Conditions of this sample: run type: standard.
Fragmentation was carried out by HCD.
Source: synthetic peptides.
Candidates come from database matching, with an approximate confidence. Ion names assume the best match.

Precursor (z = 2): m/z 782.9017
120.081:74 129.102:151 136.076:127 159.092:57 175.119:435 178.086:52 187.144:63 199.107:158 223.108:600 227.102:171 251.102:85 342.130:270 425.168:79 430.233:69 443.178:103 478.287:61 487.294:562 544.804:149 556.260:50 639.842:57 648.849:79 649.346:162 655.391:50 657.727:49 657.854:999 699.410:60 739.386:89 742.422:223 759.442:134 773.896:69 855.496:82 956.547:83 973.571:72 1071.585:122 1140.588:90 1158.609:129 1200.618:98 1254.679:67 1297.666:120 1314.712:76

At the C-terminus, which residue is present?
It is arginine (R).

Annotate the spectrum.
175.119 (y1 +R), 759.442 (y6), 973.571 (y8 +TI), 487.294 (y8++), 544.804 (y9++ +D), 1314.712 (y11 +PE), 657.854 (y11++), 739.386 (y12++ +Y), 251.102 (b2 +SY), 655.391 (y5-NH3), 742.422 (y6-NH3), 855.496 (y7-NH3), 956.547 (y8-NH3), 478.287 (y8-H2O++), 1071.585 (y9-NH3), 1200.618 (y10-NH3), 1297.666 (y11-NH3), 648.849 (y11-H2O++), 649.346 (y11-NH3++), 223.108 (a2), 773.896 (precursor-H2O++), 199.107 (int PE-CO), 227.102 (int PE), 342.130 (int PED), 443.178 (int PEDT), 556.260 (int PEDTI), 136.076 (immonium Y)

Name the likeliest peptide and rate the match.
  SYPEDTISEVIRR (very high)

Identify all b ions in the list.
b2.

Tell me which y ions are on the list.
y1, y6, y8, y9, y11 and y12.

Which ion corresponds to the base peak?
Assignment for m/z 657.854: y11++, i.e. the last 11 residues (PEDTISEVIRR), charge 2+.

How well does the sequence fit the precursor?
The theoretical value, m/z 782.9019, yields a relative error of -0.3 ppm.